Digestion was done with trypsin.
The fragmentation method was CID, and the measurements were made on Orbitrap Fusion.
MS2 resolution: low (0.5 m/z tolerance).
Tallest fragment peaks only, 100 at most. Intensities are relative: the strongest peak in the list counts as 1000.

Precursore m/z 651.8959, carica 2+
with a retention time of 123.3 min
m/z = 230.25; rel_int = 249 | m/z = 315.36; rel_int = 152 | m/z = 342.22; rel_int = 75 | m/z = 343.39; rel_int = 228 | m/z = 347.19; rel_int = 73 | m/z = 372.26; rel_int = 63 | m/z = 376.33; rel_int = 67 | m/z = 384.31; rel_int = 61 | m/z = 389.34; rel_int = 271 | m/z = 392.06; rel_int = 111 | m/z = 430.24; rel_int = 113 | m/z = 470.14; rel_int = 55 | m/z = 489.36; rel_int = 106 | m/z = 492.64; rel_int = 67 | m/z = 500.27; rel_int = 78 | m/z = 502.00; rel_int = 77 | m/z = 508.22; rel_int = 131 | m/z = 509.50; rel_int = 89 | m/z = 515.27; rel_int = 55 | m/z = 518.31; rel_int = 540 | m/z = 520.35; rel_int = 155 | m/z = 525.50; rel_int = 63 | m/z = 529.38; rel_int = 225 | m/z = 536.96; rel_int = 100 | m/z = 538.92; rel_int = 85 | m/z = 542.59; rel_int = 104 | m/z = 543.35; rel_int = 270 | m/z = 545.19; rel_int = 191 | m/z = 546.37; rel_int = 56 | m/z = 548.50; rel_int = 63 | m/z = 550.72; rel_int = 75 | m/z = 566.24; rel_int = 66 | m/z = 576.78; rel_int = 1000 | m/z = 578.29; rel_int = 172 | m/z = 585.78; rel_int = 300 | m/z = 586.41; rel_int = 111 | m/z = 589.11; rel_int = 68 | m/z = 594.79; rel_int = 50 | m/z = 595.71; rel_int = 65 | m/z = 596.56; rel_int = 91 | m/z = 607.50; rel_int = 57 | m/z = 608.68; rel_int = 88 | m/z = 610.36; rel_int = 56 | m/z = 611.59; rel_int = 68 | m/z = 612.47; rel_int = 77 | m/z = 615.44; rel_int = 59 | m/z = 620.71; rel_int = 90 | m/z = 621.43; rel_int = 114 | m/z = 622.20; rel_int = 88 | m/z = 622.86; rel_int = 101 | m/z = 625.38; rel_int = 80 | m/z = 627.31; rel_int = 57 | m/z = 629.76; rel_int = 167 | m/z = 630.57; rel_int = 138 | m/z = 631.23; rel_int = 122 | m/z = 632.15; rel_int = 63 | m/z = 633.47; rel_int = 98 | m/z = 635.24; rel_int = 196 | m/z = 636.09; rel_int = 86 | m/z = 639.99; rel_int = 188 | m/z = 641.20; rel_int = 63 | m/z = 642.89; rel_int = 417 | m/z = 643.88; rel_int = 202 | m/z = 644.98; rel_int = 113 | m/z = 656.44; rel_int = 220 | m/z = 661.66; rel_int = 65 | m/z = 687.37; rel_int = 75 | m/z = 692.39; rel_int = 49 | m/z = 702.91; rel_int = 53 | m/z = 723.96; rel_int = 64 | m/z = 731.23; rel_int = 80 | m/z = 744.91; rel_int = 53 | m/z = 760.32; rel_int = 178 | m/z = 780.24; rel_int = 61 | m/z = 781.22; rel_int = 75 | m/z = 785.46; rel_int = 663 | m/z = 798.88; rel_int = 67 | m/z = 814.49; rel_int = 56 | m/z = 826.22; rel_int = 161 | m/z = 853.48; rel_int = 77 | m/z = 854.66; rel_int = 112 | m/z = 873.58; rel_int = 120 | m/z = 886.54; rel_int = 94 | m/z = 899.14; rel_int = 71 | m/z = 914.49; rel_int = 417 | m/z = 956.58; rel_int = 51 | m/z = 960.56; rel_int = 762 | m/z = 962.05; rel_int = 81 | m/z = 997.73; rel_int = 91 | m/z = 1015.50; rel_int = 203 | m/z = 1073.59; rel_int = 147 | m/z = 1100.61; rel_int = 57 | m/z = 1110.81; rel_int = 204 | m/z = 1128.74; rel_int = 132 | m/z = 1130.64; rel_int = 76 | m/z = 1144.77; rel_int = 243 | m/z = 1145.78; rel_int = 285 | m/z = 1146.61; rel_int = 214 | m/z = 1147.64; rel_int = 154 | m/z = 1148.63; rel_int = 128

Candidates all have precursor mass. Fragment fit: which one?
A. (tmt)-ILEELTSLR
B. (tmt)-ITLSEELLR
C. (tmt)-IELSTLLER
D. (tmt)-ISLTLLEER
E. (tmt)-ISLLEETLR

Answer: E ((tmt)-ISLLEETLR). Series b and y, matched ions: 6 for A, 5 for B, 6 for C, 8 for D and 13 for E.

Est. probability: 0.99
Matched peaks: 389.34 y3, 518.31 y4, 760.32 y6, 873.58 y7, 960.56 y8, 343.39 b1, 430.24 b2, 543.35 b3, 656.44 b4, 785.46 b5, 914.49 b6, 1015.50 b7, 1128.74 b8, 500.27 y4-H2O, 515.27 a3, 886.54 a6, 642.89 prec-H2O 2+